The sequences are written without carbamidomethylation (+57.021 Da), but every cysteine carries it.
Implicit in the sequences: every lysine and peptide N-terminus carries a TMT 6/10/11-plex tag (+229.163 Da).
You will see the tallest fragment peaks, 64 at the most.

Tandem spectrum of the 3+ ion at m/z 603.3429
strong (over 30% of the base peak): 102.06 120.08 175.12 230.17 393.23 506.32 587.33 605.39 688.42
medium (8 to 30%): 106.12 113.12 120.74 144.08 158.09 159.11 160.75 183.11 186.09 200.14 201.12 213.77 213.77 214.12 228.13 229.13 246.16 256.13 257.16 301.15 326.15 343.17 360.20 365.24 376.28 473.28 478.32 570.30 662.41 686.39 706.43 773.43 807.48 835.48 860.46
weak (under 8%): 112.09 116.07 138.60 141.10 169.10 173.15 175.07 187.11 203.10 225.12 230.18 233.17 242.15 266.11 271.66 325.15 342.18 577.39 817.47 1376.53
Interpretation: YLVTELSSVNINAR
Reliability: confident
Competing matches: none found
Precursor error: +1.4 ppm; Share of listed intensity explained: 77%; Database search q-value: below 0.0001; Neutral mass: 1807.007 Da; Order not shown by the fragments: none
Identified fragments:
175.12 → y1
246.16 → y2
360.20 → y3
473.28 → y4
587.33 → y5
686.39 → y6
773.43 → y7
860.46 → y8
393.23 → b1
506.32 → b2
605.39 → b3
706.43 → b4
835.48 → b5
158.09 → y1-NH3
229.13 → y2-NH3
343.17 → y3-NH3
570.30 → y5-NH3
688.42 → b4-H2O
817.47 → b5-H2O
365.24 → a1
478.32 → a2
577.39 → a3
807.48 → a5
159.11 → int. SV-CO
169.10 → int. SV-H2O
175.07 → int. SS
183.11 → int. VT-H2O
186.09 → int. NA
187.11 → int. SV
200.14 → int. NI-CO
201.12 → int. VT
214.12 → int. VN
228.13 → int. NI
301.15 → int. SVN
342.18 → int. NIN
102.06 → Imm-E
112.09 → Imm-R-NH3
230.17 → whole tag

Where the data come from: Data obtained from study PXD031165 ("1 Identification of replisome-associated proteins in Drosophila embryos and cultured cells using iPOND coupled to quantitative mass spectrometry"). Biological source: Drosophila melanogaster. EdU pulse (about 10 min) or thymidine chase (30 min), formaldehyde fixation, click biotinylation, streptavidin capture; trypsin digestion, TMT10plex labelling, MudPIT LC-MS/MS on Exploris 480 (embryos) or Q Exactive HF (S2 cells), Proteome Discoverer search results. Sample conditions: material: whole embryos; time: 3-5 h after egg laying (post-MZT); extract: iPOND streptavidin pull-down of EdU-labelled nascent chromatin; multiplexed conditions: EdU pulse and thymidine chase replicates. Digestion of the proteins employed trypsin. Fragmented by HCD.